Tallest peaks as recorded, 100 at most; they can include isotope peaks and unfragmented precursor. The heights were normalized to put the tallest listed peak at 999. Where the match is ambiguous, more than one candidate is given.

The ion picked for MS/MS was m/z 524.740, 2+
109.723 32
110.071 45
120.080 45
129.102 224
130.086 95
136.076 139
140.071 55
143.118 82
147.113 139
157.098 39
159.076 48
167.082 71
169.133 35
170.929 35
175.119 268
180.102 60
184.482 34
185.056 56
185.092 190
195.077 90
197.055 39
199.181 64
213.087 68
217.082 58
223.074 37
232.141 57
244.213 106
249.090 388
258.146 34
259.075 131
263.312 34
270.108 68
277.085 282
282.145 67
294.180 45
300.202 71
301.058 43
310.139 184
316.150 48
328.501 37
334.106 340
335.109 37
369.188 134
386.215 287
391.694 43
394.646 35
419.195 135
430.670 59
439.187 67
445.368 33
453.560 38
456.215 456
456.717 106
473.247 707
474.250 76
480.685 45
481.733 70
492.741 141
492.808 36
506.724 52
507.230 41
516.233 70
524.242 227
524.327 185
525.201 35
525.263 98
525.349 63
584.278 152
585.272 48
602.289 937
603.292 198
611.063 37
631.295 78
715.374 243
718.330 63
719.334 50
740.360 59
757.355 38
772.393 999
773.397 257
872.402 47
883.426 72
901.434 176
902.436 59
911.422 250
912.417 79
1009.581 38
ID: M(ox)EGIESPNR, probability 99%
Mods: oxidation on M1
Theoretical neutral mass: 1047.4655 Da
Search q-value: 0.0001
From protein: glutamate--tRNA ligase (EHI_155570, C4LWA8)
Position in protein: 136-144
Taxon: Entamoeba histolytica
Precursor neutral mass: 1047.465 Da
Peak labels: y1 = 175.12, y3 = 386.22, y4 = 473.25, y5 = 602.29, y6 = 715.37, y7 = 772.39, y8 = 901.43, b2 = 277.09, b3 = 334.11, y3-NH3 = 369.19, y4-NH3 = 456.22, y5-H2O = 584.28, y8-H2O = 883.43, b2-CH4SO = 213.09, b2-H2O = 259.08, b3-CH4SO = 270.11, a2 = 249.09, precursor-CH4SO(2+) = 492.74, SP-CO internal = 157.10, SP-H2O internal = 167.08, SP internal = 185.09, ES internal = 217.08, b3 iso1 = 335.11, y4 iso1 = 474.25, y5 iso1 = 603.29, y7 iso1 = 773.40, y8 iso1 = 902.44

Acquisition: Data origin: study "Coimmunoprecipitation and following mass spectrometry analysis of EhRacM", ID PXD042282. The sample was prepared from Entamoeba histolytica HM-1:IMSS. DSP crosslinking, anti-HA agarose immunoprecipitation, HA-peptide elution; SP3 cleanup, reduction/alkylation, on-bead trypsin digestion; nanoLC C18 reverse-phase, Orbitrap Fusion Lumos DDA with HCD; Mascot/Scaffold search. Conditions of this sample: strain: HM-1:IMSS; material: trophozoites; genotype: empty vector (pEhEx-HA mock); treatment: DSP crosslinking; medium: BIS medium; extract: anti-HA co-immunoprecipitation eluate. Cleaved with trypsin. Recorded on Orbitrap Fusion Lumos.